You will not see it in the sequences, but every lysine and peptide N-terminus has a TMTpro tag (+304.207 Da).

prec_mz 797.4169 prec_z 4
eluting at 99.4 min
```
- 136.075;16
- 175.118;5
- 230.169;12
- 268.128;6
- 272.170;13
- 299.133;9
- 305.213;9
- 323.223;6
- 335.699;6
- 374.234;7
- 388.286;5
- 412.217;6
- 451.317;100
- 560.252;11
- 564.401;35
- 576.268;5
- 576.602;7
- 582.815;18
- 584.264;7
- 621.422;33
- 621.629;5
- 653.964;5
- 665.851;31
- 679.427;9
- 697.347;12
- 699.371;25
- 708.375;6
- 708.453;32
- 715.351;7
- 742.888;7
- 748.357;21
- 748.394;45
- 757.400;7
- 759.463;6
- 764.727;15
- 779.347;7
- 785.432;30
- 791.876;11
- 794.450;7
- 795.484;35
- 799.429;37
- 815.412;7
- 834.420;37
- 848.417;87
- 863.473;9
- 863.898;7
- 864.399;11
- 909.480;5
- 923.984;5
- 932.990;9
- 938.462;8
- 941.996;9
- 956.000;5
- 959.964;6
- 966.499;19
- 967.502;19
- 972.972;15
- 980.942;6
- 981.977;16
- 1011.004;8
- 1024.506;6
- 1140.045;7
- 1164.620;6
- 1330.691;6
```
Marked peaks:
y1 +K	451.32
y2 +L	564.40
y3 +G	621.42
y4 +S	708.45
y5 +S	795.48
b9	1164.62
b9++	582.82
b13++	791.88
b14++ +I	848.42
b20++	1140.05
y13-NH3++	794.45
b11-H3PO4	1330.69
b11-H3PO4++	665.85
b13-H3PO4++	742.89
b14-H3PO4++	799.43
b16-H2O++	938.46
b17-H3PO4++	942.00
b17-H2O++	981.98
internal PSN	299.13
internal PSNL	412.22
internal PTSPSN	584.26
whole tag	305.21
First choice: NTGVSSASRPS(ph)PGIPTSPSNLSSGLK - moderate, 80%
Observed mass: 3185.638 Da

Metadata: Experimental condition: fraction: 5. The peptides come from proteins digested with trypsin. Ions fragmented via HCD.